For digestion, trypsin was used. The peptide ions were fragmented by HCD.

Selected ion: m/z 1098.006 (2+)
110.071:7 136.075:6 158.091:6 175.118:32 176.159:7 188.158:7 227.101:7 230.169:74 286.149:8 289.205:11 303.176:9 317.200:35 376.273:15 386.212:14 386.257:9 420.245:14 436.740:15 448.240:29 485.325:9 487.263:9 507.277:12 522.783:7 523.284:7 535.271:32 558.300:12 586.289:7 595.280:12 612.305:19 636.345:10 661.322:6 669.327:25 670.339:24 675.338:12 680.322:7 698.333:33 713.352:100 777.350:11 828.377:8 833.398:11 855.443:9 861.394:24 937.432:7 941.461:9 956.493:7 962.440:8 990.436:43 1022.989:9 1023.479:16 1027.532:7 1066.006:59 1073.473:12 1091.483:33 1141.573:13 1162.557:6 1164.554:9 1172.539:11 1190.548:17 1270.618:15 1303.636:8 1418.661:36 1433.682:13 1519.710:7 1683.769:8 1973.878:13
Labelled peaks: 175.118 -> y_1 +R | 303.176 -> y_2 +Q | 777.350 -> y_6 | 317.200 -> b_1 +(+229.16)-S | 448.240 -> b_2 +M | 535.271 -> b_3 +S | 698.333 -> b_4 +Y | 861.394 -> b_5 +Y | 990.436 -> b_6 +E | 1091.483 -> b_7 +T | 1190.548 -> b_8 +V | 1303.636 -> b_9 +L | 1418.661 -> b_10 +D | 1519.710 -> b_11 +T | 158.091 -> y_1-17 | 286.149 -> y_2-17 | 386.212 -> y_3-64 | 612.305 -> y_5-64 | 713.352 -> y_6-64 | 828.377 -> y_7-64 | 941.461 -> y_8-64 | 1141.573 -> y_10-64 | 1270.618 -> y_11-64 | 1433.682 -> y_12-64 | 1683.769 -> y_14-64 | 680.322 -> b_4-18 | 1073.473 -> b_7-18 | 1172.539 -> b_8-18 | 289.205 -> a_1 | 420.245 -> a_2 | 507.277 -> a_3 | 670.339 -> a_4 | 833.398 -> a_5 | 962.440 -> a_6 | 1162.557 -> a_8 | 1066.006 -> precursor-64^2 | 227.101 -> internal PE | 136.075 -> imm. Y | 230.169 -> cleaved tag
Top candidate: (+229.16)-SMSYYETVLDTPEM(+15.99)QR
Reliability: high
Mods: a TMT 6/10/11-plex tag on the N-terminus and oxidation on M14; Calculated mass: 2194.0125 Da; Explained intensity: 77%; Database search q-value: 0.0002; Residues the ladder does not order: P12-M14